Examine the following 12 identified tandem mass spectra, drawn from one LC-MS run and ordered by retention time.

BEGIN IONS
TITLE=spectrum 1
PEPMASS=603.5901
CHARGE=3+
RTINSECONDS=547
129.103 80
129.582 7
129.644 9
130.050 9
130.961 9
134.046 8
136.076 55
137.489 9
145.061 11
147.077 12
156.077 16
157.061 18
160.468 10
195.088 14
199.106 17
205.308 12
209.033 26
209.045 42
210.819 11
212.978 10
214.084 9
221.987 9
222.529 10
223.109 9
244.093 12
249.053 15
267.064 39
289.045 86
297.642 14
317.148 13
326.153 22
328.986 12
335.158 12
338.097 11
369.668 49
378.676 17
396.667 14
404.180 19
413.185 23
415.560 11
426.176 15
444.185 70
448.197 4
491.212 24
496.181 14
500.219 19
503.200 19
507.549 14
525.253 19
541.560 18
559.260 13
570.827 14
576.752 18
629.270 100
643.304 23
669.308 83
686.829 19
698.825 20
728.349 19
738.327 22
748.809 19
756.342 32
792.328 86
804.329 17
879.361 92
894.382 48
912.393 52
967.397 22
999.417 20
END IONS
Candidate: RHGSSSGSSSSYGQHGSGS (0.90)
Modifications: none | Theoretical neutral mass: 1807.7470 Da | Cleavages seen: 7 of 18
Peaks accounted for:
* 444.185 = y5
* 629.270 = y7
* 792.328 = y8
* 396.667 = y8 2+
* 879.361 = y9
* 525.253 = b5
* 669.308 = b7
* 335.158 = b7 2+
* 756.342 = b8
* 378.676 = b8 2+
* 145.061 = y2-H2O
* 426.176 = y5-H2O
* 297.642 = b6-H2O 2+
* 326.153 = b7-H2O 2+
* 738.327 = b8-H2O
* 369.668 = b8-H2O 2+
* 413.185 = b9-H2O 2+
* 912.393 = b10-H2O
* 999.417 = b11-H2O
* 500.219 = b11-H2O 2+
* 728.349 = a8
* 195.088 = internal HG
* 136.076 = Imm-Y

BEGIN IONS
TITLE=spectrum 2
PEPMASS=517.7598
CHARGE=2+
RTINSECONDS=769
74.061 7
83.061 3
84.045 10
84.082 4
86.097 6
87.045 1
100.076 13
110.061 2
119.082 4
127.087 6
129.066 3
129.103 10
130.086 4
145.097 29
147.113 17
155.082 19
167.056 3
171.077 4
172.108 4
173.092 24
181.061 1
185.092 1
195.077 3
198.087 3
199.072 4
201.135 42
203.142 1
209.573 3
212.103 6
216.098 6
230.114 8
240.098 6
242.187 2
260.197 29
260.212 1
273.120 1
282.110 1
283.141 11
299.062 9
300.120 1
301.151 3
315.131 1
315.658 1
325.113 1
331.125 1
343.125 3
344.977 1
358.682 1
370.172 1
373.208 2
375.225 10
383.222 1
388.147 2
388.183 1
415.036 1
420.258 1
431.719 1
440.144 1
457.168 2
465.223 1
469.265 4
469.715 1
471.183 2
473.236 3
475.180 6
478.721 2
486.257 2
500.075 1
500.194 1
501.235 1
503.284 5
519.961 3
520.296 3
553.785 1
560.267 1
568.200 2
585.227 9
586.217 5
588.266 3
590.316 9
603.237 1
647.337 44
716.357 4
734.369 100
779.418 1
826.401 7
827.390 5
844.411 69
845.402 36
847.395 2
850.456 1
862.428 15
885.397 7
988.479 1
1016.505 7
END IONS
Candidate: ATQSGSQDLK (0.99)
Modifications: none | Theoretical neutral mass: 1033.5040 Da | Cleavages seen: 8 of 9
Peaks accounted for:
* 147.113 = y1
* 260.197 = y2
* 375.225 = y3
* 503.284 = y4
* 590.316 = y5
* 647.337 = y6
* 734.369 = y7
* 862.428 = y8
* 431.719 = y8 2+
* 173.092 = b2
* 301.151 = b3
* 388.183 = b4
* 129.103 = y1-H2O
* 130.086 = y1-NH3
* 242.187 = y2-H2O
* 486.257 = y4-NH3
* 315.658 = y6-NH3 2+
* 716.357 = y7-H2O
* 358.682 = y7-H2O 2+
* 844.411 = y8-H2O
* 845.402 = y8-NH3
* 473.236 = y9-H2O 2+
* 155.082 = b2-H2O
* 283.141 = b3-H2O
* 370.172 = b4-H2O
* 145.097 = a2
* 198.087 = internal QS-H2O
* 212.103 = internal TQ-H2O
* 216.098 = internal QS
* 230.114 = internal TQ
* 273.120 = internal QSG
* 331.125 = internal SQD
* 388.147 = internal GSQD
* 74.061 = Imm-T
* 84.045 = Imm-Q-NH3
* 84.082 = Imm-K-NH3
* 86.097 = Imm-L/I

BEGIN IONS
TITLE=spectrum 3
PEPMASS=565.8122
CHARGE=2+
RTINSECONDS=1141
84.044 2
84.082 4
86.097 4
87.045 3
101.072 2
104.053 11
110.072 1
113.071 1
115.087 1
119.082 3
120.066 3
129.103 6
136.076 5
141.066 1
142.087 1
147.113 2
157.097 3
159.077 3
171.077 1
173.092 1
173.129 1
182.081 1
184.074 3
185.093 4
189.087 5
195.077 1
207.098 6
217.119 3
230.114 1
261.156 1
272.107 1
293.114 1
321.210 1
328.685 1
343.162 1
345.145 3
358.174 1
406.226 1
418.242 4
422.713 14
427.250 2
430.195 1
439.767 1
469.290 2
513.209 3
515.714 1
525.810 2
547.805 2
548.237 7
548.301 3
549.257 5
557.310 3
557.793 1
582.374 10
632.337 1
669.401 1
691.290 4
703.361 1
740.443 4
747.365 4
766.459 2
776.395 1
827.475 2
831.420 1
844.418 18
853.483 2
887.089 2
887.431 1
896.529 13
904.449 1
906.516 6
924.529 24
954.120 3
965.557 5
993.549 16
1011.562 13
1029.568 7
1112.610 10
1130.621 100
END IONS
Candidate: SPRKLPSSAST (0.99)
Modifications: none | Theoretical neutral mass: 1129.6091 Da | Cleavages seen: 7 of 10
Peaks accounted for:
* 120.066 = y1
* 207.098 = y2
* 549.257 = y6
* 185.093 = b2
* 469.290 = b4
* 582.374 = b5
* 766.459 = b7
* 427.250 = b8 2+
* 924.529 = b9
* 1011.562 = b10
* 189.087 = y2-H2O
* 418.242 = b8-H2O 2+
* 906.516 = b9-H2O
* 993.549 = b10-H2O
* 157.097 = a2
* 896.529 = a9
* 1130.621 = precursor
* 343.162 = internal PSSA
* 430.195 = internal PSSAS
* 84.082 = Imm-K-NH3
* 86.097 = Imm-L/I

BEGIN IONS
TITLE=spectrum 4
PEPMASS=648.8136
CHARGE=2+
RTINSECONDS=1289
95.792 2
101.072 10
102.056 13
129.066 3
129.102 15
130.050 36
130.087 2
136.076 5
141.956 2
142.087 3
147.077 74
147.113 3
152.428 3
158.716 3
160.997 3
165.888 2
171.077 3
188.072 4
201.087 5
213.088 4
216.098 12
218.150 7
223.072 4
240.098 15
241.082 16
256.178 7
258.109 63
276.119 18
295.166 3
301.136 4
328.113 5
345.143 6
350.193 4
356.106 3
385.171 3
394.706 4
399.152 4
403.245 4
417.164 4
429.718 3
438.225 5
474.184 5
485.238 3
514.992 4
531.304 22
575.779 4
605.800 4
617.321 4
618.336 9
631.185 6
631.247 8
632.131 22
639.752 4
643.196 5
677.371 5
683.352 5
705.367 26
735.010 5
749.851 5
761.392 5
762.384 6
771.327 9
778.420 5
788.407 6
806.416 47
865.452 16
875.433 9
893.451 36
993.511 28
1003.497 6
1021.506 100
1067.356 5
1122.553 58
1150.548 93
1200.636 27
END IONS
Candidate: RVFQSSTSQEQ (0.99)
Modifications: none | Theoretical neutral mass: 1295.6106 Da | Cleavages seen: 9 of 10
Peaks accounted for:
* 147.077 = y1
* 276.119 = y2
* 256.178 = b2
* 403.245 = b3
* 531.304 = b4
* 618.336 = b5
* 705.367 = b6
* 806.416 = b7
* 893.451 = b8
* 1021.506 = b9
* 1150.548 = b10
* 575.779 = b10 2+
* 129.066 = y1-H2O
* 130.050 = y1-NH3
* 258.109 = y2-H2O
* 474.184 = y4-NH3
* 788.407 = b7-H2O
* 394.706 = b7-H2O 2+
* 875.433 = b8-H2O
* 438.225 = b8-H2O 2+
* 1003.497 = b9-H2O
* 677.371 = a6
* 778.420 = a7
* 865.452 = a8
* 993.511 = a9
* 1122.553 = a10
* 216.098 = internal QS
* 345.143 = internal SQE
* 101.072 = Imm-Q
* 102.056 = Imm-E

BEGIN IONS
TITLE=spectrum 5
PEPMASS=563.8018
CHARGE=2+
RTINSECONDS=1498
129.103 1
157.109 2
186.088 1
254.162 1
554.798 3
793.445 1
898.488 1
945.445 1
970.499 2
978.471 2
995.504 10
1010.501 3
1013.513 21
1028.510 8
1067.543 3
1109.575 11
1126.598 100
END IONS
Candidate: RPGPQTRSDL (0.90)
Modifications: none | Theoretical neutral mass: 1125.5891 Da | Cleavages seen: 4 of 9
Peaks accounted for:
* 970.499 = y9
* 254.162 = b2
* 793.445 = b7
* 995.504 = b9
* 978.471 = b9-NH3
* 554.798 = precursor-H2O 2+
* 1126.598 = precursor

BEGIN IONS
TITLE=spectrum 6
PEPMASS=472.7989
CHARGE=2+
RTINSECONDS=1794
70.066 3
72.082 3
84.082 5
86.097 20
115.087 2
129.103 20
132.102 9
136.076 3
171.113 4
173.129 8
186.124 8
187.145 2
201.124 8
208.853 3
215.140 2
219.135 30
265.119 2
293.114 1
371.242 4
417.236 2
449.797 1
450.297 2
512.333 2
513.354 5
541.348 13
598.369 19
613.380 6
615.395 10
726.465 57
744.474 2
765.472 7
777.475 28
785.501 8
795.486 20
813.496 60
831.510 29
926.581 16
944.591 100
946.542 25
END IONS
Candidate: LTRAVGKSL (0.99)
Modifications: none | Theoretical neutral mass: 943.5815 Da | Cleavages seen: 7 of 8
Peaks accounted for:
* 132.102 = y1
* 219.135 = y2
* 831.510 = y8
* 215.140 = b2
* 371.242 = b3
* 541.348 = b5
* 598.369 = b6
* 726.465 = b7
* 813.496 = b8
* 201.124 = y2-H2O
* 795.486 = b8-H2O
* 187.145 = a2
* 513.354 = a5
* 785.501 = a8
* 944.591 = precursor
* 171.113 = internal AV
* 186.124 = internal GK
* 72.082 = Imm-V
* 84.082 = Imm-K-NH3
* 86.097 = Imm-L/I

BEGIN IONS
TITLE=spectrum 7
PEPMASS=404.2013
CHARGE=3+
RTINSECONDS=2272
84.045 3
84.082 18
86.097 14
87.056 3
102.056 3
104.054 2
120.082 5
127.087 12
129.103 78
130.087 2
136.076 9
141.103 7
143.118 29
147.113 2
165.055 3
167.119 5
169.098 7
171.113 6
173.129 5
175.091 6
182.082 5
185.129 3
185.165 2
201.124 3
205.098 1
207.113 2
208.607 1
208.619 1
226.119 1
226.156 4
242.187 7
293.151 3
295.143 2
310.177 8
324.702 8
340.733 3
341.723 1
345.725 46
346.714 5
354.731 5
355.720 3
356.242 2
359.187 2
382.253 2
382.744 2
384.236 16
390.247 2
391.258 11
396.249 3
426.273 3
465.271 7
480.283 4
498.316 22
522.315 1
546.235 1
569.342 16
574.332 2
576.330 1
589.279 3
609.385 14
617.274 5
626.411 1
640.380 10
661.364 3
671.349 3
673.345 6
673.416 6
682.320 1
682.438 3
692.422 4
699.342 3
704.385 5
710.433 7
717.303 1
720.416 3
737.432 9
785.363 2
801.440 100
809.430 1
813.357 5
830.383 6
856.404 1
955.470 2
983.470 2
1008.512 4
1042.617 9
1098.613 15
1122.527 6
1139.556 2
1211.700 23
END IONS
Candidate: AMREENGLKY (0.90)
Modifications: none | Theoretical neutral mass: 1209.5812 Da | Cleavages seen: 7 of 9
Peaks accounted for:
* 182.082 = y1
* 310.177 = y2
* 480.283 = y4
* 1008.512 = y8
* 1139.556 = y9
* 359.187 = b3
* 617.274 = b5
* 293.151 = y2-NH3
* 1122.527 = y9-NH3
* 175.091 = a2
* 589.279 = a5
* 84.045 = Imm-E-H2O
* 84.082 = Imm-K-NH3
* 86.097 = Imm-L/I
* 87.056 = Imm-N
* 102.056 = Imm-E
* 104.054 = Imm-M
* 136.076 = Imm-Y

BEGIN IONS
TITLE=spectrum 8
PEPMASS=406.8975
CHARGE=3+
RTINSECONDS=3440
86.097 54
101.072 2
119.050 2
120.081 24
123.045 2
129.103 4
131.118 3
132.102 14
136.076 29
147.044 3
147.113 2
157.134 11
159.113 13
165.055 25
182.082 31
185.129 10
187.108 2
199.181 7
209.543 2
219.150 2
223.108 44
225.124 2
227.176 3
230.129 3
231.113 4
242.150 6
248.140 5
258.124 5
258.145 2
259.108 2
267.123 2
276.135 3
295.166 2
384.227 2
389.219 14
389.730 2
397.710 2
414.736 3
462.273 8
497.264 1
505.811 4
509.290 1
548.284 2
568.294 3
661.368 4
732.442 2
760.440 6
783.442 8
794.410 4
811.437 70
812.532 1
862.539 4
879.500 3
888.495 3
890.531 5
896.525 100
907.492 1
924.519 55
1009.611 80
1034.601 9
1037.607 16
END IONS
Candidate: IQRRGPCIIY (0.90)
Modifications: none | Theoretical neutral mass: 1217.6703 Da | Cleavages seen: 4 of 9
Peaks accounted for:
* 182.082 = y1
* 295.166 = y2
* 242.150 = b2
* 811.437 = b7
* 924.519 = b8
* 1037.607 = b9
* 225.124 = b2-NH3
* 794.410 = b7-NH3
* 397.710 = b7-NH3 2+
* 907.492 = b8-NH3
* 783.442 = a7
* 896.525 = a8
* 1009.611 = a9
* 86.097 = Imm-L/I
* 101.072 = Imm-Q
* 136.076 = Imm-Y

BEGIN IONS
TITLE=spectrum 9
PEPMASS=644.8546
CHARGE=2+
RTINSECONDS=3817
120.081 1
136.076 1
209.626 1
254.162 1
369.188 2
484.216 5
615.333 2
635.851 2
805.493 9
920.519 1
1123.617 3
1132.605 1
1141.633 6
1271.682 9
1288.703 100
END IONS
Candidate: RPDDKRILEF (0.99)
Modifications: none | Theoretical neutral mass: 1287.6935 Da | Cleavages seen: 5 of 9
Peaks accounted for:
* 805.493 = y6
* 920.519 = y7
* 1132.605 = y9
* 254.162 = b2
* 369.188 = b3
* 484.216 = b4
* 1123.617 = b9
* 635.851 = precursor-H2O 2+
* 1288.703 = precursor
* 120.081 = Imm-F

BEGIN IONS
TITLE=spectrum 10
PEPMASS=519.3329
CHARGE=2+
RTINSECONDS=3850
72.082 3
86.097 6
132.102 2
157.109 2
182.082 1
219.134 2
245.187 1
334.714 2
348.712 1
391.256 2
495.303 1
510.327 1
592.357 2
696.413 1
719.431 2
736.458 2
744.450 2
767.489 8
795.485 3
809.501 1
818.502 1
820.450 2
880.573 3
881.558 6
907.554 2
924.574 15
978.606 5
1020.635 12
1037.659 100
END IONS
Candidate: RPLNVRVAL (0.90)
Modifications: none | Theoretical neutral mass: 1036.6505 Da | Cleavages seen: 3 of 8
Peaks accounted for:
* 132.102 = y1
* 881.558 = y8
* 736.458 = b6
* 767.489 = y7-NH3
* 719.431 = b6-NH3
* 818.502 = b7-NH3
* 510.327 = precursor-H2O 2+
* 1037.659 = precursor
* 72.082 = Imm-V
* 86.097 = Imm-L/I

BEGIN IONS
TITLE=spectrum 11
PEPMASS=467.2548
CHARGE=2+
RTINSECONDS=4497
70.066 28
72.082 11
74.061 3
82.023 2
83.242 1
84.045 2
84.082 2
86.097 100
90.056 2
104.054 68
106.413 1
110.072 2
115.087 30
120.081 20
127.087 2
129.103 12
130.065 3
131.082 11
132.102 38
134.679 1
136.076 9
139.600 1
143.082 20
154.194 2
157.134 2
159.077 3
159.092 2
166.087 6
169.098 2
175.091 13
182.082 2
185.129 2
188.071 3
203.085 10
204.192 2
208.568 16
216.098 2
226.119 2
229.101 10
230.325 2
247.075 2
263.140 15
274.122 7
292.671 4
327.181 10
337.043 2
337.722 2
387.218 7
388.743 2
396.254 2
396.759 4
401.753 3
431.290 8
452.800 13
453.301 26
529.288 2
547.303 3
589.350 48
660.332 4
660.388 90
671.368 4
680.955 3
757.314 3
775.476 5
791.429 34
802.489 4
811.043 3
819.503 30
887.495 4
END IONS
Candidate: AAMAGRLMI (0.98)
Modifications: none | Theoretical neutral mass: 932.4936 Da | Cleavages seen: 5 of 8
Peaks accounted for:
* 132.102 = y1
* 263.140 = y2
* 589.350 = y5
* 660.388 = y6
* 791.429 = y7
* 143.082 = b2
* 274.122 = b3
* 671.368 = b7
* 327.181 = b7-H2O 2+
* 115.087 = a2
* 175.091 = internal AM-CO
* 203.085 = internal AM
* 86.097 = Imm-L/I
* 104.054 = Imm-M

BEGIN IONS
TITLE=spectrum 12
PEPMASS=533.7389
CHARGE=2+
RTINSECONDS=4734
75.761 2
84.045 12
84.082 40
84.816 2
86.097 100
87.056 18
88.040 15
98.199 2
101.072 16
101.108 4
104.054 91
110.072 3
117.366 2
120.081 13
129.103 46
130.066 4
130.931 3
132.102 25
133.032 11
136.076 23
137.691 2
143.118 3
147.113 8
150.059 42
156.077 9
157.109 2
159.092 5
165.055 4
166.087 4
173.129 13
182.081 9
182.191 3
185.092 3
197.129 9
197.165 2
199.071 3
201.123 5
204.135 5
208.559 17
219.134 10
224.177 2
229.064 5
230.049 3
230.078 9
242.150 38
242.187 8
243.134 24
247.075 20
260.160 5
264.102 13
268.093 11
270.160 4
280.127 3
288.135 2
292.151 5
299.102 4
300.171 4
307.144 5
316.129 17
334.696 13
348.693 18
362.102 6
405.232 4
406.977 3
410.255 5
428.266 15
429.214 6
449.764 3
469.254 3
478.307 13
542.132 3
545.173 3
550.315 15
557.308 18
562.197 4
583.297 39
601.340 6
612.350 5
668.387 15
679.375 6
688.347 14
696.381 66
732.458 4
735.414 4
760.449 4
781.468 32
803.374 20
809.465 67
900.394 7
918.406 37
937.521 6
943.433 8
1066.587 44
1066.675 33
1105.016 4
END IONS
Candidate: KLWEMDNM (0.99)
Modifications: none | Theoretical neutral mass: 1065.4623 Da | Cleavages seen: 6 of 7
Peaks accounted for:
* 150.059 = y1
* 264.102 = y2
* 242.187 = b2
* 428.266 = b3
* 557.308 = b4
* 688.347 = b5
* 803.374 = b6
* 247.075 = y2-NH3
* 362.102 = y3-NH3
* 224.177 = b2-H2O
* 410.255 = b3-H2O
* 900.394 = b7-NH3
* 101.108 = a1
* 429.214 = internal LWE
* 562.197 = internal WEMD
* 84.045 = Imm-E-H2O
* 84.082 = Imm-K-NH3
* 86.097 = Imm-L/I
* 87.056 = Imm-N
* 88.040 = Imm-D
* 104.054 = Imm-M
* 159.092 = Imm-W

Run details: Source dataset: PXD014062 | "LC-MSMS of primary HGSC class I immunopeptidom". The biological material was derived from Homo sapiens. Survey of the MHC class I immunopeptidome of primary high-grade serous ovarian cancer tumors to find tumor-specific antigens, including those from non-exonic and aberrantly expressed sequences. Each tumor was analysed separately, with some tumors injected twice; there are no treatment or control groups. Conditions of this sample: material: ovarian tumor tissue; clinical group: high-grade serous ovarian carcinoma; extract: MHC class I immunoprecipitated peptides (W6/32). The samples were not digested with a protease. Spectra were acquired on Q Exactive HF.